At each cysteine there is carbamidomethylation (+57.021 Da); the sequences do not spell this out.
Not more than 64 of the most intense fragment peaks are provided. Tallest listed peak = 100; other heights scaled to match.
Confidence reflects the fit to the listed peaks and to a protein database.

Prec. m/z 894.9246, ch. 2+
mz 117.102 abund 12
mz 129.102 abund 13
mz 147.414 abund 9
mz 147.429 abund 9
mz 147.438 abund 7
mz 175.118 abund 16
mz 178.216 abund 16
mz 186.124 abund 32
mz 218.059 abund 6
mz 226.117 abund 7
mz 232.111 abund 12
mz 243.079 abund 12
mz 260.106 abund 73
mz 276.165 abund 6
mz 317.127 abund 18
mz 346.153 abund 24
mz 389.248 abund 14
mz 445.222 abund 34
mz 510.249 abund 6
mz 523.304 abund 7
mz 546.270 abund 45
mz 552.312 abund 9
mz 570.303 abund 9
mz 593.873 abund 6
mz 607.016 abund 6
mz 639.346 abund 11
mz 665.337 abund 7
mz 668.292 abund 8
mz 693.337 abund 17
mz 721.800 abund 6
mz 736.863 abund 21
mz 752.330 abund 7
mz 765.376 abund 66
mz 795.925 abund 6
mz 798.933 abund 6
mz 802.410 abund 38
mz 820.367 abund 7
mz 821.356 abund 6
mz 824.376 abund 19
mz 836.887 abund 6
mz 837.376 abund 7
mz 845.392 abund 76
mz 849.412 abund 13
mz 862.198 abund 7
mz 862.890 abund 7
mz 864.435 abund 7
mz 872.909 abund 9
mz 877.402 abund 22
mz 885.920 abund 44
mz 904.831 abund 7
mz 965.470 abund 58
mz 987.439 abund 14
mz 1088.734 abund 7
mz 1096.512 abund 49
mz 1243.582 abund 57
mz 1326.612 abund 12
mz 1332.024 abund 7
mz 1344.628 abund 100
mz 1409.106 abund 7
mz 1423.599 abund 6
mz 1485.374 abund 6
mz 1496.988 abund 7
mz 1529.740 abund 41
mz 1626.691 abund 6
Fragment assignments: y10 1344.63; y13 2+ 845.39; b2 260.11; y12 2+ 765.38; y7 965.47; y9 1243.58; y8 1096.51; b5 546.27; precursor-H2O 2+ 885.92; y12 1529.74; y6 802.41; b4 445.22; int GK 186.12; int CGK 346.15; y11 2+ 736.86; b7 824.38; b3 317.13; b6 693.34; y1 175.12; y3 389.25; b8 987.44; y10-H2O 1326.61; a2 232.11; y5 639.35; y4 552.31; y2 276.17; int CG 218.06
Proposed sequence: VCGKTFMYYSYLTR (99%)
PTMs: only the fixed ones
Chemical formula: C82H121N19O22S2
Calculated monoisotopic mass: 1787.8375 Da
Matched intensity: 75%
Bond coverage: 13 of 13
Observed mass: 1787.835 Da
Residues the ladder does not order: none

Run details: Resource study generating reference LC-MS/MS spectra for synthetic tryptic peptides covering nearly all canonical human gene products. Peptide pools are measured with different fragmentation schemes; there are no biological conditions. Conditions of this sample: run type: standard. These are HCD spectra. These are synthetic peptides, not a digest.